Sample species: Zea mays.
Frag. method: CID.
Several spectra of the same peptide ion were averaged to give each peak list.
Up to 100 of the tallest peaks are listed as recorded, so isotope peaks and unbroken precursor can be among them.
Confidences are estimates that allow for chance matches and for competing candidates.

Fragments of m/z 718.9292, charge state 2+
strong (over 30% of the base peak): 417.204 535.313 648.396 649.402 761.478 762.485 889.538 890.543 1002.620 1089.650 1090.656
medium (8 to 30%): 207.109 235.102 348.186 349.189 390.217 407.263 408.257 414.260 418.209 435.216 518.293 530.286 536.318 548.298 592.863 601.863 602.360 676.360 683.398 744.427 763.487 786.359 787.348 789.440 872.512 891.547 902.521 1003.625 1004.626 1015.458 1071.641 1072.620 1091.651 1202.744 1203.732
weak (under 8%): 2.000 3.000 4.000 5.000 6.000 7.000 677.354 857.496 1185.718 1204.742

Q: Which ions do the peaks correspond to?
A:
y3: 407.26
y4: 535.31
y5: 648.40
y6: 761.48
y7: 889.54
y8: 1002.62
y9: 1089.65
y10: 1202.74
y10^2: 601.86
b2: 235.10
b3: 348.19
b4: 435.22
b5: 548.30
b6: 676.36
b7: 789.44
b8: 902.52
y4-NH3: 518.29
y7-NH3: 872.51
y9-H2O: 1071.64
y9-NH3: 1072.62
y10-NH3: 1185.72
y10-H2O^2: 592.86
b4-H2O: 417.20
b5-H2O: 530.29
a2: 207.11
b3 13C: 349.19
b4-H2O 13C: 418.21
y4 13C: 536.32
y10^2 13C: 602.36
y5 13C: 649.40
b6 13C: 677.35
y6 13C: 762.49
y6 13C2: 763.49
y7 13C: 890.54
y7 13C2: 891.55
y8 13C: 1003.63
y8 13C2: 1004.63
y9 13C: 1090.66
y9 13C2: 1091.65
y10 13C: 1203.73
y10 13C2: 1204.74

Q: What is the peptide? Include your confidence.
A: {"SFLSLQILQFLK": "99%"}

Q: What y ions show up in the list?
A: y3, y4, y5, y6, y7, y8, y9 and y10.